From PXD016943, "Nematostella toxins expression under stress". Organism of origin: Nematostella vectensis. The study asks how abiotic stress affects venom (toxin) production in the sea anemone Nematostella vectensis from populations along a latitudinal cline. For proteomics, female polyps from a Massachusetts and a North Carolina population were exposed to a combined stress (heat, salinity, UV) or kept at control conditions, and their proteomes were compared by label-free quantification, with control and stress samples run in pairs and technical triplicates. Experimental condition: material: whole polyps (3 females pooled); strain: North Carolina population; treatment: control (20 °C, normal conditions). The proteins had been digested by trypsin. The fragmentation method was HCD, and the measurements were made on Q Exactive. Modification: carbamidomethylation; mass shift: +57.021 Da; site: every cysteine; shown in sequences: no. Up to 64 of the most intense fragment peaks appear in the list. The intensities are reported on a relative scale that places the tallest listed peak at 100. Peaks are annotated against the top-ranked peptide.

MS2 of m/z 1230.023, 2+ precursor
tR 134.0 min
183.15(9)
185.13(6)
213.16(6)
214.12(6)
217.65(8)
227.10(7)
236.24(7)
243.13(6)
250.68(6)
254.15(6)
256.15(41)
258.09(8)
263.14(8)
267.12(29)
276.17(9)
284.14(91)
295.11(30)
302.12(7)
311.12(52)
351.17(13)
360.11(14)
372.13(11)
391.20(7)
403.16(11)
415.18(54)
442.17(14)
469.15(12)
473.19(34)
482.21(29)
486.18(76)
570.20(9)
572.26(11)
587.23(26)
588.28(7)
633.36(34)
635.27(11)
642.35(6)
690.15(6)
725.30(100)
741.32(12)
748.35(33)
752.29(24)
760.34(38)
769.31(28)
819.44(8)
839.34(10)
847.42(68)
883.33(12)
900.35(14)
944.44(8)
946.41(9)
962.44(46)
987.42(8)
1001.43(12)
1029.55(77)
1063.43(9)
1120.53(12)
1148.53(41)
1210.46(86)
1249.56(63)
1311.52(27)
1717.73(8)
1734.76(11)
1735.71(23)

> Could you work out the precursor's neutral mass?
Result 2458.031 Da; calc: (m/z − 1.00728) × 2.

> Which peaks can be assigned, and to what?
mz,ion
725.30,y5
1210.46,y9
486.18,PCNN internal
847.42,b7
1249.56,b10
415.18,PWM internal
311.12,y2
962.44,b8
1148.53,b9
473.19,DDEL internal
748.35,b6
769.31,PCNNPW internal
1311.52,y10
442.17,y3
360.11,DDE internal
1120.53,a9
635.27,b5
403.16,DWT internal
372.13,PCN internal
1734.76,b14
839.34,y6
276.17,b2
1717.73,b14-NH3
944.44,b8-H2O
391.20,b3

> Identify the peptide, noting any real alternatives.
FKDDELVDWTPCNNPWMYE (very high)